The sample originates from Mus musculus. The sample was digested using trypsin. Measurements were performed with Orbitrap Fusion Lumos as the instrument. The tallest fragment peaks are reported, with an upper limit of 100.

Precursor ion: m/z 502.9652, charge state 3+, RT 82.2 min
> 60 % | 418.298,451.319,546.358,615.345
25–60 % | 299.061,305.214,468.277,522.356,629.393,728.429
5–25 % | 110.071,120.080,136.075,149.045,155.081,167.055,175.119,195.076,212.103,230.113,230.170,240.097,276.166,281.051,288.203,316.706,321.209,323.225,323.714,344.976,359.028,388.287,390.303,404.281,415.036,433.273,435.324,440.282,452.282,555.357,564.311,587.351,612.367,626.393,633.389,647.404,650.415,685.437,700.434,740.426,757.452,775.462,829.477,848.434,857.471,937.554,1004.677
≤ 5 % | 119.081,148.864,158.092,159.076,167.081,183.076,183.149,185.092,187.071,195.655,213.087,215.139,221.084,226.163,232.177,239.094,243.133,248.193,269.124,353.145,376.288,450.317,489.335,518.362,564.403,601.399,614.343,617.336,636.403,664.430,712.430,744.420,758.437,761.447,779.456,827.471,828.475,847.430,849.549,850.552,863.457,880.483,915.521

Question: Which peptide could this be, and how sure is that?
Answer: (+304.21)-YFLEQAK(+304.21)
P(correct): 98%

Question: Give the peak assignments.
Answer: 120.08 Imm-F | 136.08 Imm-Y | 226.16 y1++ | 305.21 cleaved tag | 440.28 a1 | 451.32 y1 | 468.28 b1 | 522.36 y2 | 587.35 a2 | 615.35 b2 | 633.39 y3-NH3 | 650.42 y3 | 700.43 a3 | 728.43 b3 | 761.45 y4-H2O | 779.46 y4 | 829.48 a4 | 857.47 b4

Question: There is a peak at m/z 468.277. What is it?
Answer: The ion b1 accounts for m/z 468.277: the first residue (Y), charge 1+.